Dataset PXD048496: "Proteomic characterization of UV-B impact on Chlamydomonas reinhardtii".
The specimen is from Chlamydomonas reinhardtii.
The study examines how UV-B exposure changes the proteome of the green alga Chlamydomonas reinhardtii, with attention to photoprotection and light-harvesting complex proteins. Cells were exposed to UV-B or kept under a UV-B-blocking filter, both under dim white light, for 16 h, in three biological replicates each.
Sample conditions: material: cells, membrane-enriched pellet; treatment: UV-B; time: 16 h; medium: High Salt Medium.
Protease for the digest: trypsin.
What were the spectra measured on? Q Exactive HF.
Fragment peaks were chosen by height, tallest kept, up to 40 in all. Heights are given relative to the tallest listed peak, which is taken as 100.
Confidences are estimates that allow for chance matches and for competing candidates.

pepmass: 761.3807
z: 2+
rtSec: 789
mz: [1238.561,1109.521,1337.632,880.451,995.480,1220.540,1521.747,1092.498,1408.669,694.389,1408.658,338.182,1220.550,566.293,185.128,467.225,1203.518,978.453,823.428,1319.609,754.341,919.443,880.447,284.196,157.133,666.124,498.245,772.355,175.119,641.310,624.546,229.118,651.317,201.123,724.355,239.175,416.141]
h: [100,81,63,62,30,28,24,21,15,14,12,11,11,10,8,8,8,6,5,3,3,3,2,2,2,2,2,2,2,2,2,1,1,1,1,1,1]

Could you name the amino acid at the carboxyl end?
R, arginine.

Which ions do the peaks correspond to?
y1 +R: 175.119
y2 +Y: 338.182
y3 +E: 467.225
y4 +V: 566.293
y5 +K: 694.389
y6 +E: 823.428
y7 +G: 880.451
y8 +D: 995.480
y8^2: 498.245
y9 +N: 1109.521
y10 +E: 1238.561
y11 +V: 1337.632
y12 +A: 1408.669
b2 +IA: 185.128
b3 +V: 284.196
y8-NH3: 978.453
y9-NH3: 1092.498
y10-H2O: 1220.550
y11-H2O: 1319.609
a2: 157.133
prec: 1521.747
int(VE-CO): 201.123
int(VE): 229.118
int(ENDG): 416.141

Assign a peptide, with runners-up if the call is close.
IAVENDGEKVEYR
Estimated confidence: 99%

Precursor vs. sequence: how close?
Calc. m/z 761.3808, error -0.2 ppm.

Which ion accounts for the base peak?
The ion y10 gives the peak at m/z 1238.561; it corresponds to the last 10 residues (ENDGEKVEYR), charge 1+.

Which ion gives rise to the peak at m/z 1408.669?
The m/z 1408.669 peak is y12, meaning the last 12 residues (AVENDGEKVEYR), charge 1+.

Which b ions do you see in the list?
b2 and b3.